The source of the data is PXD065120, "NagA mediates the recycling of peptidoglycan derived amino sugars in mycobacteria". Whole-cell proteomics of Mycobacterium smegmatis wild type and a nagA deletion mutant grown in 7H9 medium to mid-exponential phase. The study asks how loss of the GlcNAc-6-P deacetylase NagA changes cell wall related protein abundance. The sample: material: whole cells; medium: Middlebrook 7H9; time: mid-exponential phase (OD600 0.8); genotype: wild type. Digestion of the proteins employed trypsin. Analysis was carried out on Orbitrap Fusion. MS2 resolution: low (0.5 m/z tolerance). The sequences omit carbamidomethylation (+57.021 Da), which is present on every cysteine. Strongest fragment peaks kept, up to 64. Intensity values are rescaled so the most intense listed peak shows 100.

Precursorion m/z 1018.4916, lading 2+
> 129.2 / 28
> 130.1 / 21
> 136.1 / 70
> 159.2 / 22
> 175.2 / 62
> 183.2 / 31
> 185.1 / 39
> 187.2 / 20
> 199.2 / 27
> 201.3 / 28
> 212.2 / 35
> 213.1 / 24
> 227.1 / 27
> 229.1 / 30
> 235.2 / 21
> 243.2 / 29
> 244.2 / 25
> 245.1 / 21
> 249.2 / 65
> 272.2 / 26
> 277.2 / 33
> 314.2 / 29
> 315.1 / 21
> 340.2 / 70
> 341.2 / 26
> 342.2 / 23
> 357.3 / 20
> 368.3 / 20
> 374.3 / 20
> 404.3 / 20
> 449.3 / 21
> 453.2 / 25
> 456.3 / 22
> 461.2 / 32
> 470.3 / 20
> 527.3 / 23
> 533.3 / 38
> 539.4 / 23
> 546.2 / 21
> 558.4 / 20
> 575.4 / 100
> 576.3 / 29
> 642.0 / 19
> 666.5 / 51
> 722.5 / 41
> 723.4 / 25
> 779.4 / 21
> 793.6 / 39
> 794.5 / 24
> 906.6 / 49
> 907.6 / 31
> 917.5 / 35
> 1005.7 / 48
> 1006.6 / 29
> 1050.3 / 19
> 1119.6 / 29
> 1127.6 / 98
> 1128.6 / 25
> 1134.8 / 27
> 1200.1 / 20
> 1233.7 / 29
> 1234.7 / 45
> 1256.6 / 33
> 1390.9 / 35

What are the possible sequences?
  YLGDPSFEPLWAELNER: 0.99

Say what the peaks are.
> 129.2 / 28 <?>
> 130.1 / 21 <?>
> 136.1 / 70 <?>
> 159.2 / 22 <immonium W>
> 175.2 / 62 <y1>
> 183.2 / 31 <?>
> 185.1 / 39 <?>
> 187.2 / 20 <?>
> 199.2 / 27 <?>
> 201.3 / 28 <?>
> 212.2 / 35 <?>
> 213.1 / 24 <?>
> 227.1 / 27 <?>
> 229.1 / 30 <?>
> 235.2 / 21 <?>
> 243.2 / 29 <?>
> 244.2 / 25 <?>
> 245.1 / 21 <?>
> 249.2 / 65 <a2>
> 272.2 / 26 <?>
> 277.2 / 33 <b2>
> 314.2 / 29 <?>
> 315.1 / 21 <?>
> 340.2 / 70 <?>
> 341.2 / 26 <?>
> 342.2 / 23 <?>
> 357.3 / 20 <?>
> 368.3 / 20 <?>
> 374.3 / 20 <?>
> 404.3 / 20 <?>
> 449.3 / 21 <b4>
> 453.2 / 25 <?>
> 456.3 / 22 <?>
> 461.2 / 32 <?>
> 470.3 / 20 <?>
> 527.3 / 23 <?>
> 533.3 / 38 <?>
> 539.4 / 23 <?>
> 546.2 / 21 <b5>
> 558.4 / 20 <?>
> 575.4 / 100 <?>
> 576.3 / 29 <?>
> 642.0 / 19 <?>
> 666.5 / 51 <?>
> 722.5 / 41 <?>
> 723.4 / 25 <?>
> 779.4 / 21 <?>
> 793.6 / 39 <?>
> 794.5 / 24 <?>
> 906.6 / 49 <?>
> 907.6 / 31 <?>
> 917.5 / 35 <y7>
> 1005.7 / 48 <?>
> 1006.6 / 29 <?>
> 1050.3 / 19 <?>
> 1119.6 / 29 <b10>
> 1127.6 / 98 <y9>
> 1128.6 / 25 <y9 isotope>
> 1134.8 / 27 <?>
> 1200.1 / 20 <?>
> 1233.7 / 29 <?>
> 1234.7 / 45 <?>
> 1256.6 / 33 <y10>
> 1390.9 / 35 <?>

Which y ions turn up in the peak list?
y1, y7, y9 and y10.

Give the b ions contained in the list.
b2, b4, b5 and b10.

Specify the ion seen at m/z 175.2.
m/z 175.2 is due to y1, that is, the last residue (R), charge 1+.